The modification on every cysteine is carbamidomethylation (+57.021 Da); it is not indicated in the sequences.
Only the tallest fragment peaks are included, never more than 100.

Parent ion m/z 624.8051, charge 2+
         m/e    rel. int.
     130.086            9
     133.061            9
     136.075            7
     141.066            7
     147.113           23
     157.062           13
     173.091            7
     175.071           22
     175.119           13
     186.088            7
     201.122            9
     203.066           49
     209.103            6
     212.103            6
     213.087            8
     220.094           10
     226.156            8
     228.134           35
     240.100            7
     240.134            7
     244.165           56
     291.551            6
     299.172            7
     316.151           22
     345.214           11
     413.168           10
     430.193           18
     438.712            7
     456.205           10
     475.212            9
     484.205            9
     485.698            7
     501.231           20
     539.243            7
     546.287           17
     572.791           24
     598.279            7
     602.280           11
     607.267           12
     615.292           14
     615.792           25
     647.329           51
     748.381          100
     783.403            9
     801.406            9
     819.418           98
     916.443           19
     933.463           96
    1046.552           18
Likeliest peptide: SDLNATTNSTPK
Match confidence: 99%
Chemical formula: C50H85N15O22
Peak identities:
mz,ion
130.086,y1-NH3+
147.113,y1+
173.091,int AT
175.071,a2+
186.088,int NA
203.066,b2+
226.156,y2-H2O+
228.134,int LN
244.165,y2+
299.172,int LNA
316.151,b3+
345.214,y3+
413.168,b4-NH3+
430.193,b4+
484.205,b5-NH3+
501.231,b5+
546.287,y5+
602.280,b6+
647.329,y6+
748.381,y7+
801.406,y8-H2O+
819.418,y8+
916.443,y9-NH3+
933.463,y9+
1046.552,y10+

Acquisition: Sample organism: Cricetulus griseus. The peptides come from proteins digested with trypsin. Spectra from Orbitrap Eclipse, fragmentation method HCD.